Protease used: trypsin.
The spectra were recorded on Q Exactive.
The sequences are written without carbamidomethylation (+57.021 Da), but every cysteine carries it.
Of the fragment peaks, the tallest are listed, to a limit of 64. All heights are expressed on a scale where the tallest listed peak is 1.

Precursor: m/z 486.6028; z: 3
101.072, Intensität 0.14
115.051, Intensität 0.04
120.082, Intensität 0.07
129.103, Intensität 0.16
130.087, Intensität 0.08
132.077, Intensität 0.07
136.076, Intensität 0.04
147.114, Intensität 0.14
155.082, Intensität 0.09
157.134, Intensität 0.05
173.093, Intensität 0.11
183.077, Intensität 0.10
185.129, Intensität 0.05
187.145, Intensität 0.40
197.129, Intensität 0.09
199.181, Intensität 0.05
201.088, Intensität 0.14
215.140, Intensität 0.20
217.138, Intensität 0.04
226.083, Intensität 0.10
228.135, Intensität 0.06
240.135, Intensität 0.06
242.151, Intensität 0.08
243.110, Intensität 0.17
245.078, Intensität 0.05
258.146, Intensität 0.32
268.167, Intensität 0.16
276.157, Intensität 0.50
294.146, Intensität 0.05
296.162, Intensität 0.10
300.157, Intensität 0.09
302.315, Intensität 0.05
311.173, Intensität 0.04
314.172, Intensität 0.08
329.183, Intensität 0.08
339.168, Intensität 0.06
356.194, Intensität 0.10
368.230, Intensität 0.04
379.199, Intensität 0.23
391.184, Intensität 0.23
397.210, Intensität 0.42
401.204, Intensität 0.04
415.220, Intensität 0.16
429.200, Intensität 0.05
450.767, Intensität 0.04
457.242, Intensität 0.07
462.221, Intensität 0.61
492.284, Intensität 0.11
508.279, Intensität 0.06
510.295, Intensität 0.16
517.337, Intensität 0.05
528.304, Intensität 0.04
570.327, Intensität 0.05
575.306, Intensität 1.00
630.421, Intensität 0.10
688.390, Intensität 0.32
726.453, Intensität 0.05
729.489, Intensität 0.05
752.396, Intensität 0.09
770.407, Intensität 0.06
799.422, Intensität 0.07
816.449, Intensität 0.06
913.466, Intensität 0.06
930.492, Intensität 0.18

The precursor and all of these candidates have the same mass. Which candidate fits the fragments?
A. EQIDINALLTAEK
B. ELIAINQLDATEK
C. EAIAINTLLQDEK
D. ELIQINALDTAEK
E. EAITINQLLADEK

Answer: E

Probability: 99%
Fragment annotation: 101.072: immonium Q, 129.103: y1-H2O, 130.087: y1-NH3, 147.114: y1, 157.134: AI-CO internal, 173.093: a2, 183.077: b2-H2O, 185.129: AI internal, 187.145: IT-CO internal, 197.129: IT-H2O internal, 201.088: b2, 215.140: IT internal, 228.135: IN internal, 242.151: QL internal, 243.110: NQ internal, 245.078: DE internal, 258.146: y2-H2O, 276.157: y2, 296.162: b3-H2O, 300.157: LAD internal, 311.173: TIN-H2O internal, 314.172: b3, 329.183: TIN internal, 356.194: INQ internal, 391.184: y3, 397.210: b4-H2O, 415.220: b4, 429.200: LADE internal, 457.242: TINQ internal, 462.221: y4, 510.295: b5-H2O, 528.304: b5, 575.306: y5, 688.390: y6, 752.396: b7-H2O, 770.407: b7, 799.422: y7-NH3, 816.449: y7, 913.466: y8-NH3, 930.492: y8